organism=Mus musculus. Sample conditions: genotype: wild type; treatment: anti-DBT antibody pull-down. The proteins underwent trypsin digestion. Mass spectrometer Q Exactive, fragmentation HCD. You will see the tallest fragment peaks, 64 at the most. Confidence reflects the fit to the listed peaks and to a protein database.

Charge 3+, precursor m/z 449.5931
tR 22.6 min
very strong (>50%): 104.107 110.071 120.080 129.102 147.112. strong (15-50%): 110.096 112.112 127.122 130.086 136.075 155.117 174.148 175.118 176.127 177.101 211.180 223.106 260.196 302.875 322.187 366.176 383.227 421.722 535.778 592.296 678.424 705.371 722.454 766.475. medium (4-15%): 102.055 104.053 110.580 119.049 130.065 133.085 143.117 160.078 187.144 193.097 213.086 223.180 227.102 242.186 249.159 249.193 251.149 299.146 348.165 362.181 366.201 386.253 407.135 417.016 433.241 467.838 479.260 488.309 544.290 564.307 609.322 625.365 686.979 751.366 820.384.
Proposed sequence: (+26)-KLDPELHLDIK (confidence 90%)
Calculated mass: 1345.7606 Da; Error: -2.3 ppm; Backbone bonds with an ion: 7 of 10; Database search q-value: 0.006; From protein: Interleukin enhancer-binding factor 2 (Ilf2, Q9CXY6)
Assigned peaks: H immonium (110.071); y1-18 (129.102); y1 (147.112); y2 (260.196); y1-17 (130.086); y8^3+ (322.187); b9-17^2+ (535.778); b3 (383.227); int. HLD (366.176); b1 (155.117); b5-17 (592.296); a1 (127.122); b7-17^2+ (421.722); E immonium (102.055); b3-17 (366.201); b9^2+ (544.290); int. LHLD (479.260); y5 (625.365); y2-18 (242.186); b5 (609.322); y4 (488.309)